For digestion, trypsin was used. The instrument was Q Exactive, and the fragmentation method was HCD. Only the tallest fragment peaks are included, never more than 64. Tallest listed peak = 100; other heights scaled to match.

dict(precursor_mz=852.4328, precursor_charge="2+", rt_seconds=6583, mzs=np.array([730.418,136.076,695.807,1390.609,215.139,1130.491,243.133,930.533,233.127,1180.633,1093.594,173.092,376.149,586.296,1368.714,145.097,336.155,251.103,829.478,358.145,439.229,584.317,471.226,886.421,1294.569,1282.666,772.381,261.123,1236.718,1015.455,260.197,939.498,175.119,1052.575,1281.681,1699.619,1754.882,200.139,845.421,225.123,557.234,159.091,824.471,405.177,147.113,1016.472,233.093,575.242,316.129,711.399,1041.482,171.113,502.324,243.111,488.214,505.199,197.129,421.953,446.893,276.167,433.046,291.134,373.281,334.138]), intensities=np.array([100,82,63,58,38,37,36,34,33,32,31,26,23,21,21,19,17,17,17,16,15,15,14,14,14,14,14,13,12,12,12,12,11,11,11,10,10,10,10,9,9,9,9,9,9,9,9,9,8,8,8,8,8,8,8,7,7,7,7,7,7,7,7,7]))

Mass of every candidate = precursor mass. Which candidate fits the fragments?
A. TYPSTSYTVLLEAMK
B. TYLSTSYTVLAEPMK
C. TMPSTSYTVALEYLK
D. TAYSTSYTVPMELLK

D, namely TAYSTSYTVPMELLK. Matched fragment ions of the b and y series: 1 for A, 1 for B, 3 for C and 13 for D.

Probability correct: 99%
Peak labels: 136.076 Imm-Y, 145.097 a2, 147.113 y1, 173.092 b2, 260.197 y2, 336.155 b3, 358.145 internal PME, 373.281 y3, 405.177 b4-H2O, 471.226 internal PMEL, 502.324 y4, 730.418 y6, 829.478 y7, 930.533 y8, 1093.594 y9, 1180.633 y10, 1281.681 y11, 1368.714 y12
Probable second peptide in the scan: ELAPYDENWFYTR (2+), giving 175.119 y1, 243.133 b2, 276.167 y2, 439.229 y3, 586.296 y4, 772.381 y5, 886.421 y6, 1130.491 y8, 1390.609 y10